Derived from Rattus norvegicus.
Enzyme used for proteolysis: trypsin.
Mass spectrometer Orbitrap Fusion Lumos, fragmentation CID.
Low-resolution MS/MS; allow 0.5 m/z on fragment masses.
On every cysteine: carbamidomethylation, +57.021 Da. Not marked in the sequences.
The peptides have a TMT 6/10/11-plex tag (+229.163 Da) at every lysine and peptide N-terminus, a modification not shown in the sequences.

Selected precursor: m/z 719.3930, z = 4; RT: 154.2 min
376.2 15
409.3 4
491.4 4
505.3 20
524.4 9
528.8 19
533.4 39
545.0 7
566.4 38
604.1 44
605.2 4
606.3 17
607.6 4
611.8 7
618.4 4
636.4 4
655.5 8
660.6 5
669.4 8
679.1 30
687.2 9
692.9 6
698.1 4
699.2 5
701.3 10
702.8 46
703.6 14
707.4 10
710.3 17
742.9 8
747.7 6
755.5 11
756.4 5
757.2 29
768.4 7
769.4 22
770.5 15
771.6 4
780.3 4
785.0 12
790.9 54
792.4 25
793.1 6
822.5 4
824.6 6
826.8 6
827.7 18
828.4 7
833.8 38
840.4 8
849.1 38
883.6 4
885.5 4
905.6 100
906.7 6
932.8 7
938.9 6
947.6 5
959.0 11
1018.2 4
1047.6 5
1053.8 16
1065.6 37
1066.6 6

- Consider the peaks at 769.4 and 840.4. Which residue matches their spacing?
  The step is 71.0; alanine (A) has residue mass 71.0 and matches it.

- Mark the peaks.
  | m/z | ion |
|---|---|
| 376.2 | y1+ +K |
| 505.3 | y2+ +E |
| 606.3 | y3+ +T |
| 769.4 | y4+ +Y |
| 840.4 | y5+ +A |
| 1065.6 | y8+ +PGA |
| 533.4 | y8++ |
| 742.9 | b13++ |
| 792.4 | b14++ +V |
| 528.8 | b14+++ |
| 849.1 | b15++ +I |
| 566.4 | b15+++ |
| 905.6 | b16++ +L |
| 604.1 | b16+++ |
| 655.5 | b18+++ +PG |
| 1018.2 | b19++ +A |
| 679.1 | b19+++ |
| 1053.8 | b20++ +A |
| 702.8 | b20+++ |
| 757.2 | b21+++ +Y |
| 790.9 | b22+++ +T |
| 1047.6 | y8-H2O+ |
| 1066.6 | y8+ 13C |

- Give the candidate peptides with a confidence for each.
  QGHHGDVGAPIADVILPGAAYTEK, probability 0.99